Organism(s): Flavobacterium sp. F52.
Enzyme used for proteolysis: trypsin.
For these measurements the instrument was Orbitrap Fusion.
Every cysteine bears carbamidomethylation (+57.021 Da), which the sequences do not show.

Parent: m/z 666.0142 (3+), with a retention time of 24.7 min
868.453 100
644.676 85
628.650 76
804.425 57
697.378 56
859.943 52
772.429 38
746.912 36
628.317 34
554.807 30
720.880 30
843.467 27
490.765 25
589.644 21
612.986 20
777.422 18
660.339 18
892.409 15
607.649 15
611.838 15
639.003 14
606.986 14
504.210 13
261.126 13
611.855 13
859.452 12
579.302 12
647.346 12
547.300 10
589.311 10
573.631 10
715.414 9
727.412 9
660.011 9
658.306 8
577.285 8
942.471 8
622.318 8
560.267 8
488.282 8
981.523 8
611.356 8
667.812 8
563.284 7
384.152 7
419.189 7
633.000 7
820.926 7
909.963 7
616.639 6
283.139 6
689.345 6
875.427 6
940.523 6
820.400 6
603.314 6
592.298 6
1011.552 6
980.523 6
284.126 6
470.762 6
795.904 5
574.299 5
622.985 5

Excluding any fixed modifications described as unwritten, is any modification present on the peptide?
Yes. Modification list: oxidation on M2.

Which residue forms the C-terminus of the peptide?
It is arginine (R).

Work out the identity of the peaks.
488.282 = y_4, 715.414 = y_6, 772.429 = y_7, 843.467 = y_8, 980.523 = y_9, 490.765 = y_9(2+), 611.356 = y_11(2+), 697.378 = y_13(2+), 746.912 = y_14(2+), 804.425 = y_15(2+), 868.453 = y_16(2+), 579.302 = y_16(3+), 628.317 = y_17(3+), 261.126 = b_2, 504.210 = b_4, 577.285 = b_10(2+), 859.452 = y_16-H2O(2+), 859.943 = y_16-NH3(2+), 644.676 = precursor-CH4SO(3+), 660.011 = precursor-H2O(3+), 660.339 = precursor-NH3(3+), 628.650 = y_17(3+)+i

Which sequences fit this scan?
LM[Oxidation]QDVGDKLHAGNIELAR [secure, 99%]